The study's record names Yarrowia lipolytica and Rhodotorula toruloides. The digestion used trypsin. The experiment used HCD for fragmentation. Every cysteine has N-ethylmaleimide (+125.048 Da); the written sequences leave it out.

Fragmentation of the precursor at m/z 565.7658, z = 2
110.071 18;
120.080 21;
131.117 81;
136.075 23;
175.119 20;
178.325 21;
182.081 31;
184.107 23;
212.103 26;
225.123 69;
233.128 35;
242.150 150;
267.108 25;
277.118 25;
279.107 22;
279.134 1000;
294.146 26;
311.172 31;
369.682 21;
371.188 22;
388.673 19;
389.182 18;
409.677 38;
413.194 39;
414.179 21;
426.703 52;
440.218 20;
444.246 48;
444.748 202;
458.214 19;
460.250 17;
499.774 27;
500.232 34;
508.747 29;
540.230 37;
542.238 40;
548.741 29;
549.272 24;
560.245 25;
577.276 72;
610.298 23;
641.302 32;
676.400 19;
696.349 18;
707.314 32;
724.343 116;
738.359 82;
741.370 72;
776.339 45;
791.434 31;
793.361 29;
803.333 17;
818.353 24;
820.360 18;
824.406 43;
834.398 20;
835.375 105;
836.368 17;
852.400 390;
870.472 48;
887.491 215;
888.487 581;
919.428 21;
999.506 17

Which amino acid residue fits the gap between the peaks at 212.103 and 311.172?
The spacing of 99.069 matches valine (V), whose residue mass is 99.068.

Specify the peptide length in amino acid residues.
Number of residues: 9.

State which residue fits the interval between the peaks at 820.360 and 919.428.
The interval measures 99.068 and matches valine (V), residue mass 99.068.

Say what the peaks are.
y1 +Y 182.081 | y2 +P 279.134 | y6 820.360 | y7 +V 919.428 | y8++ +P 508.747 | b2 +NP 212.103 | b3 +V 311.172 | b4 +E 440.218 | b5 +H 577.276 | b6 +F 724.343 | b7 +Q 852.400 | b7++ 426.703 | y3-H2O 389.182 | y6-NH3 803.333 | y8-NH3++ 500.232 | b3-NH3 294.146 | b5-NH3 560.245 | b6-NH3 707.314 | b7-H2O 834.398 | b7-NH3 835.375 | a2 184.107 | a6 696.349 | a7 824.406 | internal EH 267.108 | internal HFQ 413.194 | internal EHF 414.179 | internal EHFQ 542.238 | internal PVEHF 610.298 | internal PVEHFQ 738.359 | imm(H) 110.071 | imm(F) 120.080 | imm(Y) 136.075

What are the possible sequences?
NPVEHFQPY (confidence 99%)

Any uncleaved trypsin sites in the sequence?
No missed sites.

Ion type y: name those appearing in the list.
y1, y2, y6, y7 and y8.

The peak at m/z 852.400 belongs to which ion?
m/z 852.400 is identified as b7, representing the first 7 residues (NPVEHFQ), charge 1+.

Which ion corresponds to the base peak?
m/z 279.134 is labelled y2, which refers to the last 2 residues (PY), charge 1+.